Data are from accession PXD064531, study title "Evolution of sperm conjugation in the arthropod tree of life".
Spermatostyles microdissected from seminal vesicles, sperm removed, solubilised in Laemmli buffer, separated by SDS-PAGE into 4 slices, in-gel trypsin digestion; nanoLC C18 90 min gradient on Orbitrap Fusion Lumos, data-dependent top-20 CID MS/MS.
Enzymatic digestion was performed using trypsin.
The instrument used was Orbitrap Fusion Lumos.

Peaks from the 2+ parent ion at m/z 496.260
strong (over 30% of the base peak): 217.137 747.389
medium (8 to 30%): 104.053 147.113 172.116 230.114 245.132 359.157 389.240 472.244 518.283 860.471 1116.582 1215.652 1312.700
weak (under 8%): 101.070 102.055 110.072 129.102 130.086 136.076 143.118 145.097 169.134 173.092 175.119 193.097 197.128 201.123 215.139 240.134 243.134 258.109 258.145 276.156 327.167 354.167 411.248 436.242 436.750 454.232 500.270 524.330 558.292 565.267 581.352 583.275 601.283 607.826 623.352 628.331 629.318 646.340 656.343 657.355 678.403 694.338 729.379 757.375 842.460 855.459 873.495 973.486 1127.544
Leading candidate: MITQELEK [confident, 99%]
Chemical formula: C42H74N10O15S | Calculated monoisotopic mass: 990.5056 Da | Cleavages seen: 7 of 7 | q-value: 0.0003 | Protein: Thioredoxin domain-containing protein (g.19013, A0A1B6F5V9) | Measured neutral mass: 990.505 Da
Peak assignments:
ion	m/z
imm(Q)	101.070
imm(E)	102.055
imm(M)	104.053
y1-H2O	129.102
y1-NH3	130.086
y1	147.113
int IT-H2O	197.128
int IT	215.139
a2	217.137
int TQ	230.114
int EL	243.134
b2	245.132
y2-H2O	258.145
y2	276.156
int TQE	359.157
y3	389.240
int ITQE	472.244
y4-H2O	500.270
y4	518.283
y5-H2O	628.331
y5-NH3	629.318
y5	646.340
y6-H2O	729.379
y6	747.389
y7-H2O	842.460
y7	860.471
Probable second peptide in the scan: QEYDESGPGIVHR/3 at m/z 496.24, with y1 175.119, b2 258.109, y3 411.248, y4 524.330, y5 581.352, y6 678.403